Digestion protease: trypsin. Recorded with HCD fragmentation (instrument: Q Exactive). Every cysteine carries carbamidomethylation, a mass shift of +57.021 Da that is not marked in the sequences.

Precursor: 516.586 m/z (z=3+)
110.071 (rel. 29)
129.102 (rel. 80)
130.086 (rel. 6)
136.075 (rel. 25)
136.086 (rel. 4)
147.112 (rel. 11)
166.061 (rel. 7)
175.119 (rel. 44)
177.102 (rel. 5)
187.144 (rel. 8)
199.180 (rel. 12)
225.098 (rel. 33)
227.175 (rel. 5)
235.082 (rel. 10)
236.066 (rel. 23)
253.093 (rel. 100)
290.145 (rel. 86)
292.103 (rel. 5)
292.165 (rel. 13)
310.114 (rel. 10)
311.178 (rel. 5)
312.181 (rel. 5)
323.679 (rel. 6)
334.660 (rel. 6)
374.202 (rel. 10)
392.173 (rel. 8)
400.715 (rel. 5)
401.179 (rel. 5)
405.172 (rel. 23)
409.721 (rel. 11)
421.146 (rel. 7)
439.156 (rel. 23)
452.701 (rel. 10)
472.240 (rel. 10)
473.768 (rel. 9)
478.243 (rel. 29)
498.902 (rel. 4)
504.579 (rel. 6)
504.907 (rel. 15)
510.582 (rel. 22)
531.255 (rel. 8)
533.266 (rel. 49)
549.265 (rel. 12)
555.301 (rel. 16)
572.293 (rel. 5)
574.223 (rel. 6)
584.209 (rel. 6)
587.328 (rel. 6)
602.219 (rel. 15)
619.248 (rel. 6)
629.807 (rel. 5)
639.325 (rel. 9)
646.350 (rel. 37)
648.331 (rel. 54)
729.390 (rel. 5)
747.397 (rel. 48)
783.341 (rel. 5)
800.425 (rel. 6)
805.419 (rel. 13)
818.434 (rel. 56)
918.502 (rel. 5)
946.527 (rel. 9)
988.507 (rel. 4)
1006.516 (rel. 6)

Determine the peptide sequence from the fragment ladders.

The precursor, m/z 516.586 with charge state 3+, has neutral mass 1546.736 Da.

y ions, from the C-terminus, starting at water plus a proton (19.018):
y1 175.119: +156.101 = R
y2 290.145: +115.026 = D
y3 405.172: +115.027 = D
y4 533.266: +128.094 = K
y5 646.350: +113.084 = L/I
y6 747.397: +101.047 = T
y7 818.434: +71.037 = A
y8 946.527: +128.093 = K
From the last y ion up to MH+: 601.22 = a stretch that the mass alone does not identify

The b-ion series, read from the N-terminus, with a start of 1.007 (one proton):
b2 253.093: +252.086 = a gap that could be D + H
b3 310.114: +57.021 = G
b4 439.156: +129.042 = E
b5 602.219: +163.063 = Y

Result: {252.086}GEYKATLKDDR, incomplete where a mass is shown. Any L could be I.

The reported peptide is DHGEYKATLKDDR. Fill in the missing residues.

- DH: calculated 252.086, observed 252.086
The whole peptide comes to 1546.738 Da, against 1546.736 measured.

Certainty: confident, 99%
Peak annotations:
mz,ion
253.09,b2
290.15,y2
818.43,y7
648.33,y11 2+
533.27,y4
747.40,y6
175.12,y1
646.35,y5
225.10,a2
478.24,y12 3+
110.07,immonium H
136.08,immonium Y
439.16,b4
405.17,y3
510.58,prec-H2O 3+
555.30,y9 2+
602.22,b5
292.17,int YK
409.72,y7 2+
310.11,b3
235.08,b2-H2O
374.20,y6 2+
472.24,int LKDD
639.33,y11-H2O 2+
473.77,y8 2+
946.53,y8
392.17,b7-H2O 2+
421.15,b4-H2O
584.21,b5-H2O
800.43,y7-H2O
574.22,a5
323.68,y5 2+
629.81,b11 2+
400.72,y7-H2O 2+
729.39,y6-H2O
783.34,b7-H2O
292.10,b3-H2O
401.18,b7 2+
572.29,b10 2+